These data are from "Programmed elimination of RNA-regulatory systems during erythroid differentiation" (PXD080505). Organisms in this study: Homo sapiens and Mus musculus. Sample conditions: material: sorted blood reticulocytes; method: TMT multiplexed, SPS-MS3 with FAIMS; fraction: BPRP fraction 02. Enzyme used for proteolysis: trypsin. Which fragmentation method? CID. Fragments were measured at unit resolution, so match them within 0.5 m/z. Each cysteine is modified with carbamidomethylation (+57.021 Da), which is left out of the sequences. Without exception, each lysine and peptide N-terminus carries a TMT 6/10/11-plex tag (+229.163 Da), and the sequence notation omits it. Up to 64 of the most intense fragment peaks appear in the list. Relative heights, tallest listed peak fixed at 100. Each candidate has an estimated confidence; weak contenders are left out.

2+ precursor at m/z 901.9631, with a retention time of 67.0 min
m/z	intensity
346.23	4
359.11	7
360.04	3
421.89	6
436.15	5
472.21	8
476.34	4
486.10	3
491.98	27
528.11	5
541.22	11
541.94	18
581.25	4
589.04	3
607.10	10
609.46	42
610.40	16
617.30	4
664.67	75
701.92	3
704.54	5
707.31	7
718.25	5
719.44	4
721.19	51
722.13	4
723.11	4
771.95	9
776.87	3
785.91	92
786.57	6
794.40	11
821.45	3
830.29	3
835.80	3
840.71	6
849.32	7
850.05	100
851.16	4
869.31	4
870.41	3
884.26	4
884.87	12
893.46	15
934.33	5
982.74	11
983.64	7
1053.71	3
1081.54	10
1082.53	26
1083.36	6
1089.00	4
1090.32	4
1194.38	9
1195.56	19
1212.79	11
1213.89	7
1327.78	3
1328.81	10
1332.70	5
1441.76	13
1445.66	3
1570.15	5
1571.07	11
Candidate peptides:
  EIHPYLVMDLEQS (confidence 99%)
PTMs: only the fixed ones | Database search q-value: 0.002 | Protein: Apoptosis-associated speck-like protein containing a CARD (Pycard, Q9EPB4) | Observed mass: 1801.912 Da
Fragment matches: y3-NH3 = 346.23, b1 = 359.11, b2 = 472.21, y4 = 476.34, b6++ = 491.98, a3 = 581.25, b8++ = 607.10, b3 = 609.46, b3 isotope = 610.40, b9++ = 664.67, b10++ = 721.19, b11++ = 785.91, y7 = 821.45, b5 = 869.31, y8 = 934.33, b6 = 982.74, b6 isotope = 983.64, a7 = 1053.71, b7 = 1081.54, y10 = 1194.38, b8 = 1212.79, b8 isotope = 1213.89, b9 = 1327.78